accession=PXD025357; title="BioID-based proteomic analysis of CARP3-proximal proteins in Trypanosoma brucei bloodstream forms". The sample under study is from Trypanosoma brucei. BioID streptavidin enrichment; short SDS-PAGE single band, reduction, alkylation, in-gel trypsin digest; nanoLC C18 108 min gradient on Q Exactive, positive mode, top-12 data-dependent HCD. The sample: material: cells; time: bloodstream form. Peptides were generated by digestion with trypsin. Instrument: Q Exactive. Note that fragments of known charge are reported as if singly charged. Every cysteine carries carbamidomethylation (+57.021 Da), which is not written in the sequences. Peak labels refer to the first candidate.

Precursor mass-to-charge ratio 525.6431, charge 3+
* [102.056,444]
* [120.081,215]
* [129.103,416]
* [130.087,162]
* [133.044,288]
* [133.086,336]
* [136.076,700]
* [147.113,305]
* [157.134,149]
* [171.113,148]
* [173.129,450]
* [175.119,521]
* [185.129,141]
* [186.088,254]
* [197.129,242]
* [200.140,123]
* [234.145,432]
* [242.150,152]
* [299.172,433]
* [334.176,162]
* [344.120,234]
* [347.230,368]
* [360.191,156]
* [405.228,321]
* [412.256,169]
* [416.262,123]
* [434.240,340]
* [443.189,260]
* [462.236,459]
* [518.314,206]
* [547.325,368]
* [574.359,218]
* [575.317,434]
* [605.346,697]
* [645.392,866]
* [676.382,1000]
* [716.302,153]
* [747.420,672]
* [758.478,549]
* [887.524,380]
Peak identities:
y6+ 645.392
immonium Y 136.076
y7+ 758.478
immonium E 102.056
b6+ 575.317
int LAN 299.172
y2+ 234.145
y1-H2O+ 129.103
y8+ 887.524
a6+ 547.325
y3+ 347.230
y1+ 147.113
y5+ 574.359
int LANI 412.256
y1-NH3+ 130.087
b3+ 334.176
int IGA 242.150
b2+ 171.113
Proposed peptide: IGYIGAIELANILSK
Confidence: almost certain, 99%
Precursor error: -0.3 ppm | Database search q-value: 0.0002 | From protein: Leucine-rich repeat protein (LRRP) (Tb11.46.0011, Q386W3)